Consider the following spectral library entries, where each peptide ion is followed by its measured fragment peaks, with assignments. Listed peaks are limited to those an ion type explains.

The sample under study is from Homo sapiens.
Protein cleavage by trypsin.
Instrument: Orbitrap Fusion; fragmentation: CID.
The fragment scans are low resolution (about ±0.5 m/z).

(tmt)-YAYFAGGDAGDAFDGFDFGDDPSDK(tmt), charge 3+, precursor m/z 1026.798
'1969.75' '147' b17
'1543.64' '135' y12
'1536.67' '124' b13 M+1
'1535.62' '351' b13
'1389.57' '143' b12 M+1
'1388.62' '480' b12
'1371.54' '179' y10
'1317.48' '289' b11
'1224.51' '638' y9
'1202.50' '211' b10
'1193.46' '148' b21-18(2+)
'1152.87' '236' y21(2+)
'1145.51' '399' b9
'1127.53' '137' b9-18
'1117.53' '329' y20(2+) or a9
'1109.44' '313' y8
'1087.42' '169' b19(2+)
'1074.53' '283' b8
'1058.86' '486' b18(2+)
'1003.02' '202' y17(2+)
'976.48' '211' b17-18(2+)
'967.41' '446' y16(2+)
'963.33' '238' y7 M+1
'962.42' '1000' y7
'959.40' '178' b7
'928.38' '360' b16(2+)
'918.92' '176' b16-18(2+)
'854.53' '299' b15(2+)
'846.41' '274' b5 M+1
'845.42' '721' b5
'790.41' '587' y5
'774.39' '237' b4
'772.33' '160' y12(2+) or y5-18
'768.21' '155' b13(2+)
'694.83' '171' b12(2+)
'675.34' '858' y4
'627.26' '265' b3
'555.23' '268' y8(2+)
'464.23' '138' b2
'376.20' '187' y1
Posterior probability: 99%

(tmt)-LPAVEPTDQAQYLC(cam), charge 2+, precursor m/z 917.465
'1655.79' '73' b13
'1543.68' '81' b12 M+1
'1542.68' '484' b12
'1492.59' '99' y13 M+1
'1491.62' '738' y13
'1380.70' '37' b11 M+1
'1379.72' '527' b11
'1323.48' '143' y11
'1252.55' '35' b10 M+1
'1251.63' '268' b10
'1225.50' '64' y10 M+1
'1224.52' '381' y10
'1180.58' '114' b9
'1096.37' '121' y9 M+1
'1095.42' '907' y9
'1052.46' '89' b8
'937.55' '105' b7
'908.44' '70' parent-18(2+)
'765.35' '131' y6-17
'740.34' '98' b5 M+1
'739.39' '1000' b5
'654.23' '52' y5
'610.40' '404' b4
'583.19' '61' y4
'511.33' '147' b3
'455.15' '92' y3
'343.20' '290' b1
'292.13' '107' y2
Posterior probability: 99%

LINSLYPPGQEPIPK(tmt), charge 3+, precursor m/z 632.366
'1213.53' '20' b11 M+1
'1212.54' '34' b11
'777.94' '26' y12(2+)
'711.92' '183' b13(2+)
'705.30' '100' b6 M+1
'704.29' '519' b6
'686.28' '42' b6-18
'683.41' '35' y4
'678.00' '103' y10(2+)
'596.40' '1000' y9(2+)
'547.85' '22' y8(2+)
'542.28' '11' b5 M+1
'541.26' '34' b5
'474.16' '20' y2 M+1
'473.24' '219' y2
'376.15' '38' y1
'342.34' '29' y4(2+)
'237.05' '31' y2(2+)
Posterior probability: 99%

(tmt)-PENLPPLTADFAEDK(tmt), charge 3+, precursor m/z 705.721
'1277.60' '88' b10
'1162.64' '65' b9
'1091.57' '84' b8
'990.52' '172' b7
'953.46' '94' y6
'870.63' '210' b14(2+)
'861.54' '94' b14-18(2+)
'838.36' '112' y5
'812.97' '412' b13(2+)
'773.39' '114' y12(2+)
'748.52' '1000' b12(2+)
'712.94' '364' b11(2+)
'699.73' '209' parent-18(3+)
'692.29' '145' y4 M+1
'691.31' '354' y4
'684.40' '177' b4 M+1
'683.33' '684' b4
'639.44' '283' b10(2+)
'630.34' '88' b10-18(2+)
'621.24' '94' y3 M+1
'620.28' '505' y3
'602.30' '174' y3-18
'572.76' '275' b9-18(2+)
'570.30' '119' b3
'546.41' '129' b8(2+)
'492.25' '83' y2 M+1
'491.28' '653' y2
'376.24' '525' y1
Posterior probability: 99%

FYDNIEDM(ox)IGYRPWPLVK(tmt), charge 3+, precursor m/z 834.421
'1377.39' '95' b11
'1158.35' '89' b9 M+1
'1157.38' '160' b9
'1096.33' '427' y16(2+)
'1038.55' '109' y15(2+)
'982.00' '203' y14(2+)
'969.50' '135' y6 M+1
'968.49' '253' y6
'925.49' '696' y13(2+)
'909.39' '248' b14(2+)
'897.20' '157' b7
'860.40' '205' y12(2+)
'767.45' '239' b12(2+)
'686.40' '138' y4 M+1
'685.48' '362' y4
'673.04' '900' y9(2+)
'654.20' '88' b5 M+1
'653.21' '169' b5
'562.88' '1000' y7(2+)
'376.22' '223' y1
Posterior probability: 90%